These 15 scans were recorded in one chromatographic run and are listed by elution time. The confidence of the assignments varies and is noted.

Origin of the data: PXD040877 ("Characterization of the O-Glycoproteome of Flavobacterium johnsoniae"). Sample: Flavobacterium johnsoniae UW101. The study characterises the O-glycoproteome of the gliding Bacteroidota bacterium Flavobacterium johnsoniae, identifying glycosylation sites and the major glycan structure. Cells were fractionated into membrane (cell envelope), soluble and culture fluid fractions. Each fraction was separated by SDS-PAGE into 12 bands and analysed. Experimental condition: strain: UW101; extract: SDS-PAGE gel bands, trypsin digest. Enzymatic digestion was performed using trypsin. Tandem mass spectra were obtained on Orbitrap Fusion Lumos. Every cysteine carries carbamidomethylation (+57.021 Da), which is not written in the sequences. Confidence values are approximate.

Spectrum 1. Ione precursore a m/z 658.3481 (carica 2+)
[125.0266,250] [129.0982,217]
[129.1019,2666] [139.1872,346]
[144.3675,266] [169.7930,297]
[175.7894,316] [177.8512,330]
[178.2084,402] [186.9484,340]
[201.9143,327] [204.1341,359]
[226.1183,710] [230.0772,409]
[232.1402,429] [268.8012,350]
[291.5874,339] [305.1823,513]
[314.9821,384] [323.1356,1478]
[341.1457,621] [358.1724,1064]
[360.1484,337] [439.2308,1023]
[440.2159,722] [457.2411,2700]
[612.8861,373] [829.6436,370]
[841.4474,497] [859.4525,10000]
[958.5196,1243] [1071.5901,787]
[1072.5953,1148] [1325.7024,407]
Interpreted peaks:
- y2, 204.1341
- y3, 305.1823
- y8, 859.4525
- y9, 958.5196
- b2, 230.0772
- b3, 358.1724
- b4, 457.2411
- y1-H2O, 129.1019
- y8-H2O, 841.4474
- b3-NH3, 341.1457
- b4-H2O, 439.2308
- b4-NH3, 440.2159
Putative peptide: NN[+0.9840]KVPEQTVTGK
Estimated confidence: 60%
Also possible: N[+0.9840]NKVPEQTVTGK (prob. 25%)
Too few site-determining ions to place the modification firmly.
Protein match: Uncharacterized protein (Fjoh_3246, A5FEV3); Taxon: Flavobacterium johnsoniae

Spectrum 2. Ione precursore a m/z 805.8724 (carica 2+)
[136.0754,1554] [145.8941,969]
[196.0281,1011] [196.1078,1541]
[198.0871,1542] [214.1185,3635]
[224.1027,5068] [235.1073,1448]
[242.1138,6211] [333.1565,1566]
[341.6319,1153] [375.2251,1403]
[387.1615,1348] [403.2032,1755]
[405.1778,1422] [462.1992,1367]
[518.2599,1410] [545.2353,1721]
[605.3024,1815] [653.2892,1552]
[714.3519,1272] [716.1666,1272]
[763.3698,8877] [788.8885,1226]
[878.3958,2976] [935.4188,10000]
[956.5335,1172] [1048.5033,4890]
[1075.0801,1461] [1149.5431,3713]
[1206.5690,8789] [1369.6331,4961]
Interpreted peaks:
- y3, 403.2032
- y5, 605.3024
- y7, 763.3698
- y8, 878.3958
- y9, 935.4188
- y10, 1048.5033
- y11, 1149.5431
- y12, 1206.5690
- y13, 1369.6331
- b2, 242.1138
- b3, 405.1778
- b4, 462.1992
- b2-H2O, 224.1027
- b5-H2O, 545.2353
- a2, 214.1185
- Y immonium, 136.0754
Putative peptide: [+26.0157]-NTYGTLGDGTTTNNR
Estimated confidence: 90%
Also possible: -
Calculated mass: 1609.7332 Da; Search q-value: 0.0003; Protein match: Regulator of chromosome condensation, RCC1 (Fjoh_1189, A5FKP6); Taxon: Flavobacterium johnsoniae

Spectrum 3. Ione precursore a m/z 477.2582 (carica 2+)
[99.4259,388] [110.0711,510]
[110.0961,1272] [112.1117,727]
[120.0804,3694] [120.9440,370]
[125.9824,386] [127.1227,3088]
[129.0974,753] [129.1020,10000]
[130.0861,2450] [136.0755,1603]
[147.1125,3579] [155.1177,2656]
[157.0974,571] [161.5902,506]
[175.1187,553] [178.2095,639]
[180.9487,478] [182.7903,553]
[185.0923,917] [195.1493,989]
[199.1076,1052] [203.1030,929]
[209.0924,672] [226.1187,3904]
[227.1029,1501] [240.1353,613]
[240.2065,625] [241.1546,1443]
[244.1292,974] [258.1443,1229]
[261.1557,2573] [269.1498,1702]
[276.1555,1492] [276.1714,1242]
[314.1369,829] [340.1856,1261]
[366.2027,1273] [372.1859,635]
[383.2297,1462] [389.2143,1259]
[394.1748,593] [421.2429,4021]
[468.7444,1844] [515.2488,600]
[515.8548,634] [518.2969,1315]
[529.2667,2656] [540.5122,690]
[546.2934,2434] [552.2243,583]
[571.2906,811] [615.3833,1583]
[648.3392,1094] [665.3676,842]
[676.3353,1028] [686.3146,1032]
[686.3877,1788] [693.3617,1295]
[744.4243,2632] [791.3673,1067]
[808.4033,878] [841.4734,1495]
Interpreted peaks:
- y1, 147.1125
- y2, 261.1557
- y4, 571.2906
- y5, 686.3146
- b1, 155.1177
- b3, 383.2297
- b4, 546.2934
- b5, 693.3617
- y1-H2O, 129.1020
- y1-NH3, 130.0861
- y2-NH3, 244.1292
- b3-NH3, 366.2027
- b4-NH3, 529.2667
- b5-NH3, 676.3353
- a1, 127.1227
- a2, 240.2065
- a4, 518.2969
- a5, 665.3676
- p-NH3++, 468.7444
- F immonium, 120.0804
- Y immonium, 136.0755
Putative peptide: [+26.0157]-KIDYFNK
Estimated confidence: 90%
Also possible: -
Calculated mass: 952.5018 Da; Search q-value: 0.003; Protein match: YD repeat protein (Fjoh_2667, A5FDH9); Taxon: Flavobacterium johnsoniae

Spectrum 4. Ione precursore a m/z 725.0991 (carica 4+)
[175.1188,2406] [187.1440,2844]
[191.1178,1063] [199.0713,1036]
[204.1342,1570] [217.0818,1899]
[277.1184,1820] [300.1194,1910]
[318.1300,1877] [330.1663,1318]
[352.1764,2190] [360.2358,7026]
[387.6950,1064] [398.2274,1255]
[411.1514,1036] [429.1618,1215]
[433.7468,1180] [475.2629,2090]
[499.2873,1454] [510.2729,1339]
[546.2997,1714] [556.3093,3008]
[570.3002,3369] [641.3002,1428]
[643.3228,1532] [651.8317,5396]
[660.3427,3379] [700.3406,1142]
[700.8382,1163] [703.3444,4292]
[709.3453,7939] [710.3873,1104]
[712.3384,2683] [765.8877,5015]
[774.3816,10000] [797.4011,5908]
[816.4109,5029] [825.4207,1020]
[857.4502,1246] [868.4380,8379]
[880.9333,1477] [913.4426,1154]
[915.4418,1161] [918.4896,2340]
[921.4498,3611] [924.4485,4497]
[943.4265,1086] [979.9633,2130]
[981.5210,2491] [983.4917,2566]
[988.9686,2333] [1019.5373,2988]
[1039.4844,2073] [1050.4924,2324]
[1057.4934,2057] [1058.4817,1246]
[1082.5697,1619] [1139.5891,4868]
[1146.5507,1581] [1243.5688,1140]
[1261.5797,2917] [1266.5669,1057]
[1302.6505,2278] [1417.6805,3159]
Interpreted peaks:
- y2, 204.1342
- y6, 641.3002
- y7, 712.3384
- y8, 825.4207
- y10, 983.4917
- y11, 1146.5507
- y12, 1261.5797
- b9, 857.4502
- y12-H2O, 1243.5688
Putative peptide: VAKIEGAGMAFESETIDYGTIAHNADGK via the M+2 peak
Estimated confidence: 90%
Also possible: -
Calculated mass: 2894.3756 Da; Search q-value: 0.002; Protein match: DUF1573 domain-containing protein (Fjoh_1722, A5FJ62); Taxon: Flavobacterium johnsoniae

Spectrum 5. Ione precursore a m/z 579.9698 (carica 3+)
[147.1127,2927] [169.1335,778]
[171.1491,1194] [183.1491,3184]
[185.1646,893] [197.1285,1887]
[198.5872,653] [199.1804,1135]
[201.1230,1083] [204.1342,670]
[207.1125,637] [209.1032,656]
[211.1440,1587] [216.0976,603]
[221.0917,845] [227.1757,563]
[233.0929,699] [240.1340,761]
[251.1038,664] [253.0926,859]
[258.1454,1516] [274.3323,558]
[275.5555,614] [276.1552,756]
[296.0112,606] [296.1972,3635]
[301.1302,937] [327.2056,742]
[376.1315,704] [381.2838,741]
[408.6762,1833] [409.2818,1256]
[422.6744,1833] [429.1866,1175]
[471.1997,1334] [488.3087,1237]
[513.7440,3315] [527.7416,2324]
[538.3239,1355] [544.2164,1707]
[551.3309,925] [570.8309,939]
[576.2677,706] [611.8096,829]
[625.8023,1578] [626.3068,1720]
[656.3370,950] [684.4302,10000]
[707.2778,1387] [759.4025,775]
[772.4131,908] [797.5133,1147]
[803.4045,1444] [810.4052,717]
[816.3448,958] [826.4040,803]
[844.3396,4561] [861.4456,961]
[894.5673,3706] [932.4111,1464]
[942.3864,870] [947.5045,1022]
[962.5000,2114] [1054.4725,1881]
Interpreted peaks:
- y1, 147.1127
- y2, 276.1552
- y4, 488.3087
- y6, 684.4302
- y7, 797.5133
- y8, 894.5673
- b2, 221.0917
- b4, 429.1866
- b5, 544.2164
- b6, 707.2778
- b7, 844.3396
- b7++, 422.6744
- b8++, 471.1997
- b9, 1054.4725
- b9++, 527.7416
- b10++, 576.2677
- b11++, 625.8023
- y2-H2O, 258.1454
- a7, 816.3448
- internal PV-CO, 169.1335
- internal PL-CO, 183.1491
- internal PV, 197.1285
- internal AH, 209.1032
- internal PL, 211.1440
- internal HN[+0.9840], 253.0926
- internal PVV, 296.1972
- internal YH, 301.1302
- internal LPVV, 409.2818
- internal PVVLE, 538.3239
- b11++ 13C, 626.3068
Putative peptide: YGAHN[+0.9840]YHPLPVVLEK
Estimated confidence: 98%
Also possible: -
Calculated mass: 1736.8886 Da; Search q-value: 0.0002; Protein match: ornithine aminotransferase (Fjoh_4657, A5FAX1); Taxon: Flavobacterium johnsoniae

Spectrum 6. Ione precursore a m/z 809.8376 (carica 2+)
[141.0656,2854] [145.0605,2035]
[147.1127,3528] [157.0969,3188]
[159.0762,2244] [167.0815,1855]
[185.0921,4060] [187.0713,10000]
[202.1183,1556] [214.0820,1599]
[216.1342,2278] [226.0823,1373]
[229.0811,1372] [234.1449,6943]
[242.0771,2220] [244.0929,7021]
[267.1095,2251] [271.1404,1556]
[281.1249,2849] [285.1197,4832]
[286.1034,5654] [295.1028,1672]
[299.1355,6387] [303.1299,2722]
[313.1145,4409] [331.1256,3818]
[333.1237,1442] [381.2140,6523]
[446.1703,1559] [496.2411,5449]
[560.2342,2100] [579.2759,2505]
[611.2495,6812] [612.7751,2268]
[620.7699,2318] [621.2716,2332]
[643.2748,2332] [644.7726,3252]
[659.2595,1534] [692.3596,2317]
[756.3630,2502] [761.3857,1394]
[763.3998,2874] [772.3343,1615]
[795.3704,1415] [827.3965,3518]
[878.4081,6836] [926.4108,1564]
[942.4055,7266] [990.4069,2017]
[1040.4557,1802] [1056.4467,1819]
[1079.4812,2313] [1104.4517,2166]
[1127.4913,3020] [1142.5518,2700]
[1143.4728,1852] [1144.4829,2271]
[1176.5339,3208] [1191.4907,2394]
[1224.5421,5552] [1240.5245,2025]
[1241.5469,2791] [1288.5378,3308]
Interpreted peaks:
- y1, 147.1127
- y2, 234.1449
- y3, 381.2140
- y4, 496.2411
- y5, 643.2748
- y6, 756.3630
- y7, 827.3965
- y10, 1191.4907
- y11, 1288.5378
- y11++, 644.7726
- b2, 187.0713
- b3, 244.0929
- b4, 331.1256
- y2-H2O, 216.1342
- y5-CH4SO, 579.2759
- y6-CH4SO, 692.3596
- y7-CH4SO, 763.3998
- b3-H2O, 226.0823
- b4-H2O, 313.1145
- b7-H2O, 611.2495
- a2, 159.0762
- a4, 303.1299
- internal PSN-H2O, 281.1249
- internal PSN, 299.1355
Putative peptide: ADGSPSNM[+31.9898]ALM[+15.9949]DFSK
Estimated confidence: 90%
Also possible: -
Calculated mass: 1617.6651 Da; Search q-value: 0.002; Protein match: Hypothetical lipoprotein (Fjoh_0823, A5FLQ8); Taxon: Flavobacterium johnsoniae

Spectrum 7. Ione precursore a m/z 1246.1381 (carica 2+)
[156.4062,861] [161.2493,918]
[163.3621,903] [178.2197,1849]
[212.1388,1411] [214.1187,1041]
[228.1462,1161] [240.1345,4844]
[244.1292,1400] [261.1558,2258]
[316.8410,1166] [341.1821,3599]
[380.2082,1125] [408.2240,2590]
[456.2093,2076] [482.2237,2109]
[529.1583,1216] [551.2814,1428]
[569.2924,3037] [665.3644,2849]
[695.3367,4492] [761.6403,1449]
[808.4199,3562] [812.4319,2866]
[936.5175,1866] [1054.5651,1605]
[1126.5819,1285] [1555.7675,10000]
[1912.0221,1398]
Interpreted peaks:
- y2, 261.1558
- y3, 408.2240
- y6, 665.3644
- y7, 812.4319
- y9, 1054.5651
- y14, 1555.7675
- y20++, 1126.5819
- b2, 240.1345
- b6, 695.3367
- b7, 808.4199
- b8, 936.5175
- y2-NH3, 244.1292
- a2, 212.1388
- internal PDK, 341.1821
- internal PDKD, 456.2093
- internal PDKDL, 569.2924
Putative peptide: [+26.0157]-VNPDKDLKPESSTLEFGTVFNK
Estimated confidence: 40%
Also possible: another sequence or form (prob. 60%)

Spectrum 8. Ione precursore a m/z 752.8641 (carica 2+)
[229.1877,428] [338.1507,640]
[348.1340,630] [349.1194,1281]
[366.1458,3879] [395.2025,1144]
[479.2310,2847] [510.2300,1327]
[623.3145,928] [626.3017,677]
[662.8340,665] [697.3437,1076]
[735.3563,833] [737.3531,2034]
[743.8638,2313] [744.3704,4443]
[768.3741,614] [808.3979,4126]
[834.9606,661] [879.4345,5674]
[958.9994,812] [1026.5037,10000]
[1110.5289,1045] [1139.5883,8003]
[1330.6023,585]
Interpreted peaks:
- y3, 395.2025
- y4, 510.2300
- y5, 623.3145
- y6, 737.3531
- y7, 808.3979
- y8, 879.4345
- y9, 1026.5037
- y10, 1139.5883
- b2, 366.1458
- b3, 479.2310
- b4, 626.3017
- b6, 768.3741
- b9, 1110.5289
- b11, 1330.6023
- b2-H2O, 348.1340
- a2, 338.1507
- p-H2O++, 743.8638
Putative peptide: YW[+15.9949]IFAANIDGYR
Estimated confidence: 75%
Also possible: another sequence or form (prob. 25%)

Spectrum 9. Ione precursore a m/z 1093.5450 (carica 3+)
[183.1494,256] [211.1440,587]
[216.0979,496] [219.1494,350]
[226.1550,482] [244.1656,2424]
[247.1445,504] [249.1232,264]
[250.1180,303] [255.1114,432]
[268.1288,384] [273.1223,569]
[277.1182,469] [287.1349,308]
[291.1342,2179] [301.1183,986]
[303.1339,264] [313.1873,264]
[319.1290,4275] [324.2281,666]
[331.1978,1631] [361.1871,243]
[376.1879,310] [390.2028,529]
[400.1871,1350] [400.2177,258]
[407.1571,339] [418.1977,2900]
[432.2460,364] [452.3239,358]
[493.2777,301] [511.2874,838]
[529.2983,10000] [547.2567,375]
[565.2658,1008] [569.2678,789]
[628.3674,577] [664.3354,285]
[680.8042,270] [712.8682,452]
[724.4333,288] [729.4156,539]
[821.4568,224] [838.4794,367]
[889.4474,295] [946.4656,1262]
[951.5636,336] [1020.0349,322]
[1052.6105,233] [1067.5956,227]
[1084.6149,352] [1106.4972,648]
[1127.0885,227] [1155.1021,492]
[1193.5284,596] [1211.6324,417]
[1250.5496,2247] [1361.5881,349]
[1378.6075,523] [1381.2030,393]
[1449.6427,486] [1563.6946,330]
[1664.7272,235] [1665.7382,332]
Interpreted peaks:
- y2, 244.1656
- y3, 331.1978
- y4, 432.2460
- y5, 529.2983
- y6, 628.3674
- y7, 729.4156
- y8, 889.4474
- y9, 946.4656
- y10, 1106.4972
- y11, 1193.5284
- y12, 1250.5496
- y13, 1378.6075
- y14, 1449.6427
- y15, 1563.6946
- y16, 1664.7272
- b2, 319.1290
- b3, 418.1977
- b4, 565.2658
- b5, 664.3354
- y2-H2O, 226.1550
- y3-H2O, 313.1873
- y5-H2O, 511.2874
- y13-NH3, 1361.5881
- y13-H2O++, 680.8042
- b2-H2O, 301.1183
- b3-H2O, 400.1871
- b4-H2O, 547.2567
- a2, 291.1342
- a3, 390.2028
- internal PL-CO, 183.1494
- internal PL, 211.1440
- internal TN, 216.0979
- internal FV-CO, 219.1494
- internal FV, 247.1445
- internal TNA, 287.1349
- internal PLI, 324.2281
- internal FVN, 361.1871
- internal ITNA, 400.2177
- internal KPLI, 452.3239
- internal FVFV, 493.2777
- y16 13C, 1665.7382
Putative peptide: [+42.0106]-EFVFVNNGTKPLIITNAQGSCGCTVPTSPK
Estimated confidence: 85%
Also possible: another sequence or form (prob. 15%)
Calculated mass: 3277.6111 Da; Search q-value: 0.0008; Protein match: DUF1573 domain-containing protein (Fjoh_1722, A5FJ62); Taxon: Flavobacterium johnsoniae

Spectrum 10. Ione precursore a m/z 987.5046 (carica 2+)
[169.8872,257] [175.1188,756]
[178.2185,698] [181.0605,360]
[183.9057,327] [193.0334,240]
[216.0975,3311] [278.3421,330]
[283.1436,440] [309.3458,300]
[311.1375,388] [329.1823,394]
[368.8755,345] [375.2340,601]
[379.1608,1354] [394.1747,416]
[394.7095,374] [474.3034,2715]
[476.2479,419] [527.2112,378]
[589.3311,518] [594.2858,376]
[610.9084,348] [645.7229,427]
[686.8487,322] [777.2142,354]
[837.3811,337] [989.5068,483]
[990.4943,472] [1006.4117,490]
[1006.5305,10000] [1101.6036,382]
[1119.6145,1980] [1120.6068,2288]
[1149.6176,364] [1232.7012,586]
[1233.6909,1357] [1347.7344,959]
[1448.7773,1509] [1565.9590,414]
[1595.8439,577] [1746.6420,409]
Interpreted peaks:
- y1, 175.1188
- y3, 375.2340
- y4, 474.3034
- y9, 1006.5305
- y10, 1119.6145
- y11, 1232.7012
- y12, 1347.7344
- y13, 1448.7773
- y14, 1595.8439
- b2, 216.0975
- b3, 379.1608
- y9-NH3, 989.5068
- y10-H2O, 1101.6036
- b7-H2O, 837.3811
- internal YF-CO, 283.1436
- internal YF, 311.1375
- internal YFTN[+0.9840], 527.2112
Putative peptide: SQYFTN[+0.9840]LLPGTYNVTVR
Estimated confidence: 98%
Also possible: -
Calculated mass: 1972.9894 Da; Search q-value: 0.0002; Protein match: Secretion system C-terminal sorting domain-containing protein (Fjoh_1269, A5FKG0); Taxon: Flavobacterium johnsoniae

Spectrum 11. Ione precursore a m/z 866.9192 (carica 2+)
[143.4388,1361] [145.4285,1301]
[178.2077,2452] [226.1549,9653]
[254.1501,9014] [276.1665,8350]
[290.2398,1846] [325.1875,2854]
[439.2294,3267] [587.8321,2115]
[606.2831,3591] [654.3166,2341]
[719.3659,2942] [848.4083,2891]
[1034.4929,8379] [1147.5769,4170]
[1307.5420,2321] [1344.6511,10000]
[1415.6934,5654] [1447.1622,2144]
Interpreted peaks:
- y2, 276.1665
- y5, 606.2831
- y6, 719.3659
- y7, 848.4083
- y8, 1034.4929
- y9, 1147.5769
- b2, 254.1501
- b3, 325.1875
- b5, 439.2294
- y12-CH4SO, 1344.6511
- y13-CH4SO, 1415.6934
- a2, 226.1549
Putative peptide: [+26.0157]-NLAGGM[+15.9949]IWELSQDTR
Estimated confidence: 85%
Also possible: another sequence or form (prob. 15%)
Calculated mass: 1731.8250 Da; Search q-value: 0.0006; Protein match: Chitinase ChiA (chiA, A5FB63); Taxon: Flavobacterium johnsoniae

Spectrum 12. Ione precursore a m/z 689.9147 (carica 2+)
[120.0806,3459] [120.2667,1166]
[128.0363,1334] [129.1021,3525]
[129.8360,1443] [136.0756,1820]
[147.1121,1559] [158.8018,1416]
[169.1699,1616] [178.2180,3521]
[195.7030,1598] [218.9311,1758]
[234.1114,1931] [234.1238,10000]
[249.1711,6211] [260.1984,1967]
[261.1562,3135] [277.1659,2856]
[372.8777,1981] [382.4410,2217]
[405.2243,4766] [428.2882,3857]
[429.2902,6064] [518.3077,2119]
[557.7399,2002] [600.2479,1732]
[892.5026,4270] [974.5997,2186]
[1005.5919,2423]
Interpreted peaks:
- y1, 147.1121
- y2, 261.1562
- y8, 974.5997
- b2, 277.1659
- b3, 405.2243
- b4, 518.3077
- b7, 892.5026
- b8, 1005.5919
- y1-H2O, 129.1021
- a2, 249.1711
- F immonium, 120.0806
Putative peptide: [+26.0157]-IHQLFINLINK
Estimated confidence: 85%
Also possible: another sequence or form (prob. 15%)
Calculated mass: 1377.8133 Da; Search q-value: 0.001; Protein match: PKD domain containing protein (Fjoh_0603, A5FMD3); Taxon: Flavobacterium johnsoniae

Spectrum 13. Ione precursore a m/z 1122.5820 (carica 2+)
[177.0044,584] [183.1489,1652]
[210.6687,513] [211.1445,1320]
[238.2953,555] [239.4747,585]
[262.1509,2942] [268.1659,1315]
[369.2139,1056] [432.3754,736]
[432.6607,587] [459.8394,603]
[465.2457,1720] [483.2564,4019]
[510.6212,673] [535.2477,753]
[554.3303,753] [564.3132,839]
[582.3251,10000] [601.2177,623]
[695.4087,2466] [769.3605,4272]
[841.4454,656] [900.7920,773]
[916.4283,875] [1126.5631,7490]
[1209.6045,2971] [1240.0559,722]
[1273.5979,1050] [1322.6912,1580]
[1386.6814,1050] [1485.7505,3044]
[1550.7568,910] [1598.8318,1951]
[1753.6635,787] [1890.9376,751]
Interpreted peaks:
- y2, 262.1509
- y5, 535.2477
- y7, 769.3605
- y8, 916.4283
- y10, 1126.5631
- y11, 1273.5979
- y12, 1386.6814
- b2, 211.1445
- b3, 268.1659
- b4, 369.2139
- b5, 483.2564
- b6, 582.3251
- b7, 695.4087
- y11-CH4SO, 1209.6045
- y12-CH4SO, 1322.6912
- y13-CH4SO, 1485.7505
- y14-CH4SO, 1598.8318
- b5-H2O, 465.2457
- b6-H2O, 564.3132
- b8-NH3, 841.4454
- a2, 183.1489
- a6, 554.3303
Putative peptide: [+26.0157]-ALGTNVIYLM[+15.9949]PIFPHGTDSR
Estimated confidence: 90%
Also possible: -
Calculated mass: 2243.1409 Da; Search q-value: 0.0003; Protein match: Candidate alpha glycosidase Glycoside hydrolase family 13 (Fjoh_1208, A5FKN4); Taxon: Flavobacterium johnsoniae

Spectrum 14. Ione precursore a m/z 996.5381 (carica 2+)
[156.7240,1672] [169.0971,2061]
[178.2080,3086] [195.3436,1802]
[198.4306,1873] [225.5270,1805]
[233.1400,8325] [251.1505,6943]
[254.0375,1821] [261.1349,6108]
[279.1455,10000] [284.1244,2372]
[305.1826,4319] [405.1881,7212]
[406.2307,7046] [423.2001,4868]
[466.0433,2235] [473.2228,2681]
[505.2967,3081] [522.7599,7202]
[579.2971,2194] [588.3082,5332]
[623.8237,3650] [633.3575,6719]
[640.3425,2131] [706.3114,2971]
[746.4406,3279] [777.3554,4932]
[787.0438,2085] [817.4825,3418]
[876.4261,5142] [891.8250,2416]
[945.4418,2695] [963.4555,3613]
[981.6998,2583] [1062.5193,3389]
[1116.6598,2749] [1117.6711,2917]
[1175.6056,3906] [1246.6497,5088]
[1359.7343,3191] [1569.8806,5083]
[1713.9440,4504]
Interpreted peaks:
- y3, 305.1826
- y4, 406.2307
- y5, 505.2967
- y7, 633.3575
- y8, 746.4406
- y9, 817.4825
- y12, 1116.6598
- y17, 1569.8806
- y19, 1713.9440
- b2, 279.1455
- b4, 423.2001
- b7, 706.3114
- b8, 777.3554
- b9, 876.4261
- b10, 963.4555
- b11, 1062.5193
- b12, 1175.6056
- b12++, 588.3082
- b13, 1246.6497
- b13++, 623.8237
- b14, 1359.7343
- b2-H2O, 261.1349
- b4-H2O, 405.1881
- b10-H2O, 945.4418
- b10-H2O++, 473.2228
- b11-H2O++, 522.7599
- b12-H2O++, 579.2971
- a2, 251.1505
- internal PA, 169.0971
- internal PAD, 284.1244
- y12 13C, 1117.6711
Putative peptide: [+42.0106]-HVGSPADAVSVLAIGAVTASK
Estimated confidence: 65%
Also possible: another sequence or form (prob. 35%)

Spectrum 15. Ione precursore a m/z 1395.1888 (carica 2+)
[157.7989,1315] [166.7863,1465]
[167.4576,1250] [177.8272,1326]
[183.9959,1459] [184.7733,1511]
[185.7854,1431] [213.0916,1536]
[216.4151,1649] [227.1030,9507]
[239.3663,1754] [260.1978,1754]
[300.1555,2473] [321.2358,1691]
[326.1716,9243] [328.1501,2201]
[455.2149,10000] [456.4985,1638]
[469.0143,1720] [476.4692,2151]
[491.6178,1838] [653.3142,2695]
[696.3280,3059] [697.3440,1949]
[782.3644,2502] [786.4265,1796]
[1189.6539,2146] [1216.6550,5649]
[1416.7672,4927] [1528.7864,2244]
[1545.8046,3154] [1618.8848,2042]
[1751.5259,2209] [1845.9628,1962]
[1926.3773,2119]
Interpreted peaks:
- y2, 260.1978
- y11, 1216.6550
- y13, 1416.7672
- y14, 1545.8046
- b3, 328.1501
- b6, 653.3142
- b7, 782.3644
- y14-NH3, 1528.7864
- a3, 300.1555
- internal PEV, 326.1716
- internal PEVE, 455.2149
Putative peptide: [+42.0106]-DGLPEVEYGEIESINNANELTSIIK
Estimated confidence: 30%
Also possible: another sequence or form (prob. 70%)